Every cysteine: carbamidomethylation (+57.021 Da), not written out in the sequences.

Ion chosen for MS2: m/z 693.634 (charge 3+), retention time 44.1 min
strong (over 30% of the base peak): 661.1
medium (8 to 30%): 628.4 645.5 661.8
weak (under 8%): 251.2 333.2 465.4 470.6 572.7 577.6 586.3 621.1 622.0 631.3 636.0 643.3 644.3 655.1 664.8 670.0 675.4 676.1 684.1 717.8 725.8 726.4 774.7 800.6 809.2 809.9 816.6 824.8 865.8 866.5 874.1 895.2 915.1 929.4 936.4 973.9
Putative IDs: {"HLLS(ph)PLS(ph)IQHQCGDSAR": 0.98}
Mods: phosphorylation on S4 and phosphorylation on S7; Chemical formula: C80H133N27O32P2S; Explained intensity: 59%; Bond coverage: 6 of 16; From protein: Centrosomal protein of 72 kDa (Cep72, Q9D3R3); Position in protein: 233-249; Order not shown by the fragments: H1-L2, L3-P5, I8-G13, S15-R17
Fragment ions: 251.2: b2; 586.3: y10 2+; 621.1: y11-H3PO4 2+; 628.4: b5; 661.1: p-H3PO4 3+; 670.0: y11 2+; 816.6: b13 2+; 824.8: b14-H3PO4 2+; 874.1: b14 2+; 915.1: y15 2+

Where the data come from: Derived from Mus musculus. Conditions of this sample: run type: fraction series; material: testis; extract: phosphopeptides, SCX-IMAC enrichment; fraction: 9. Enzyme used for proteolysis: trypsin. Instrument: LTQ Orbitrap, CID. Fragments were measured at unit resolution, so match them within 0.5 m/z.